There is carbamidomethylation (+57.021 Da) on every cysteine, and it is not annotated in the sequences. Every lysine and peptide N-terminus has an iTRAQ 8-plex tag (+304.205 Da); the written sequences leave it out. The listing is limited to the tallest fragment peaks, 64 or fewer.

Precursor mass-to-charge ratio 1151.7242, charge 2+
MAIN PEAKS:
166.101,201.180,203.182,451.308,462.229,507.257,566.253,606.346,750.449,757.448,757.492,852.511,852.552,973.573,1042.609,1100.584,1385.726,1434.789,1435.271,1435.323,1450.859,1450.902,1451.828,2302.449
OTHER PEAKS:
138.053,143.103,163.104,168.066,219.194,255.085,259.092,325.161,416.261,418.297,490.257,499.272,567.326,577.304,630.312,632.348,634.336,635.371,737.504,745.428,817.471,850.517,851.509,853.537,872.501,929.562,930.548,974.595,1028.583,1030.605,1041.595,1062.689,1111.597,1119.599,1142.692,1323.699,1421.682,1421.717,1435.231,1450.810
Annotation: 416.261 y(4), 737.504 b(1), 757.448 y(7), 852.552 b(2), 1028.583 y(10), 1062.689 b(4), 1142.692 p-H2O++, 1450.859 y(14)
ID: KDPIVLGVDVLEGIAR
ID confidence: good
Chemical formula: C90[13C]14H180N26[15N]2O29
Calculated monoisotopic mass: 2301.3881 Da
Mass error: +19.8 ppm
Share of listed intensity explained: 13%
Bonds covered: 6 of 15
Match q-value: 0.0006
Measured neutral mass: 2301.434 Da
Order not shown by the fragments: P3-I4, V5-L6, G7-D9, V10-E12, G13-R16

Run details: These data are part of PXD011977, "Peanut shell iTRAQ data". Sampled organism(s): Arachis hypogaea. Sample details: run type: fraction series; material: shell; extract: high-pH reversed-phase peptide fraction; itraq channels: mixed treatment conditions. Peptides were produced with trypsin as the protease. Acquired on TripleTOF 5600.